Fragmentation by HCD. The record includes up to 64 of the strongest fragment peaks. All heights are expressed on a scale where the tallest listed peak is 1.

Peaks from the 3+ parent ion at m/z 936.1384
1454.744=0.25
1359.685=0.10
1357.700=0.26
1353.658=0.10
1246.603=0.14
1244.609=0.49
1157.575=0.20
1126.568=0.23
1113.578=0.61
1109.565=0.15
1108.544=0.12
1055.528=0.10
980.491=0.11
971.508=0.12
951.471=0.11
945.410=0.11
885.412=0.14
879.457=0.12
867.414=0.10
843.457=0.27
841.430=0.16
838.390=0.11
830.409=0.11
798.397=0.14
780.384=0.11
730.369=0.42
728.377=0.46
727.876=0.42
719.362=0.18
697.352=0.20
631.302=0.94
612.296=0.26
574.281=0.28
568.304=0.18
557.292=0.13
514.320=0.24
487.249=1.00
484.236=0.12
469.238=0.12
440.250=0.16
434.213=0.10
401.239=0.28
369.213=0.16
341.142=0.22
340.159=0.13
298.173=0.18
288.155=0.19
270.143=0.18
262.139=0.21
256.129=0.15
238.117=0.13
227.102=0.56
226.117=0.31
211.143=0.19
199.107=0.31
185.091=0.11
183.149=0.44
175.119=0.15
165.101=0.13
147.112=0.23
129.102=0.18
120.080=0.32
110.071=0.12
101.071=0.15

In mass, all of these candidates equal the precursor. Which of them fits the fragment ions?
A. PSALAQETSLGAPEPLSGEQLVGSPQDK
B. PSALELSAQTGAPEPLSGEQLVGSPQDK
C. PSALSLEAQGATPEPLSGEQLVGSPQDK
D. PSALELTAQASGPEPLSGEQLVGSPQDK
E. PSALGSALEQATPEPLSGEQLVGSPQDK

Best fit: A
Totals of matched b and y ions: 22 for A, 18 for B, 17 for C, 17 for D and 18 for E.

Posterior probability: 0.99
Fragment ions: [(101.071, "immonium Q"), (129.102, "y1-H2O"), (147.112, "y1"), (183.149, "internal PL-CO"), (185.091, "b2"), (199.107, "internal PE-CO"), (211.143, "internal PL"), (226.117, "internal PQ"), (227.102, "internal PE"), (238.117, "b3-H2O"), (256.129, "b3"), (262.139, "y2"), (298.173, "internal PLS"), (341.142, "internal PQD"), (369.213, "b4"), (440.250, "b5"), (469.238, "y4-H2O"), (484.236, "internal PLSGE"), (487.249, "y4"), (568.304, "b6"), (574.281, "y5"), (612.296, "internal PLSGEQ"), (631.302, "y6"), (697.352, "b7"), (719.362, "y14-NH3++"), (727.876, "y14++"), (728.377, "y14++ isotope"), (730.369, "y7"), (780.384, "b8-H2O"), (798.397, "b8"), (843.457, "y8"), (867.414, "b9-H2O"), (971.508, "y9"), (1055.528, "b11"), (1126.568, "b12"), (1157.575, "y11"), (1244.609, "y12"), (1357.700, "y13"), (1454.744, "y14")]